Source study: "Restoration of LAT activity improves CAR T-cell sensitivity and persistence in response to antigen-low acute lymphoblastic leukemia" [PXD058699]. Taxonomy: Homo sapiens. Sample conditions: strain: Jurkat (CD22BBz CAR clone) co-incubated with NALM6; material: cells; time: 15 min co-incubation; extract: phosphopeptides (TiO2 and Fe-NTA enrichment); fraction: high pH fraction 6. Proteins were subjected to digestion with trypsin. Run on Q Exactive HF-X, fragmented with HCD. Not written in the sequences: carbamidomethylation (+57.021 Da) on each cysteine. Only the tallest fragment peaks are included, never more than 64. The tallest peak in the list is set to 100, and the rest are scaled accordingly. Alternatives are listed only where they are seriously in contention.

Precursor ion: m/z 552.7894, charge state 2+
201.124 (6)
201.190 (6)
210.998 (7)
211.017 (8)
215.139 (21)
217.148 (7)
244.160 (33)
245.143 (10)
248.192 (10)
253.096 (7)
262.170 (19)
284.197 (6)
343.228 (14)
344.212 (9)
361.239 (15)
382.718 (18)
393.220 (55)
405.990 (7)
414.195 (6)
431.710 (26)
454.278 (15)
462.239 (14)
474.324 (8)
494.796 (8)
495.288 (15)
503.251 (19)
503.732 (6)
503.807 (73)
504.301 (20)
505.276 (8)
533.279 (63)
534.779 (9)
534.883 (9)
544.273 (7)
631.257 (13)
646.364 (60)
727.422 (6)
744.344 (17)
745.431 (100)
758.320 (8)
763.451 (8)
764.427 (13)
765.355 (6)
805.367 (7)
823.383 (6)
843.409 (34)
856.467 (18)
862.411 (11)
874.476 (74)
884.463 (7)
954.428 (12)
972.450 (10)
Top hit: K(+4)EVLAS(ph)PDR(+6)
Conf.: 0.99
Also possible: -
Chemical formula: C37[13C]6H72[2H]4N13O18P
Mass error: +1.9 ppm
Bond coverage: 5 of 8
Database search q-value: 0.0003
Protein: 182 kDa tankyrase-1-binding protein (TNKS1BP1, Q9C0C2)
Measured neutral mass: 1103.564 Da
Stretches of unproven order: A5-S6, P7-R9
Assignments:
- 244.16: b2-H2O
- 245.14: b2-NH3
- 262.17: b2
- 284.20: int(VLA)
- 343.23: b3-H2O
- 344.21: b3-NH3
- 361.24: b3
- 393.22: y3
- 462.24: y4-H3PO4
- 474.32: b4
- 503.81: precursor-H3PO4^2+
- 533.28: y5-H3PO4
- 544.27: precursor-NH3^2+
- 631.26: y5
- 646.36: y6-H3PO4
- 744.34: y6
- 745.43: y7-H3PO4
- 843.41: y7
- 874.48: y8-H3PO4
- 972.45: y8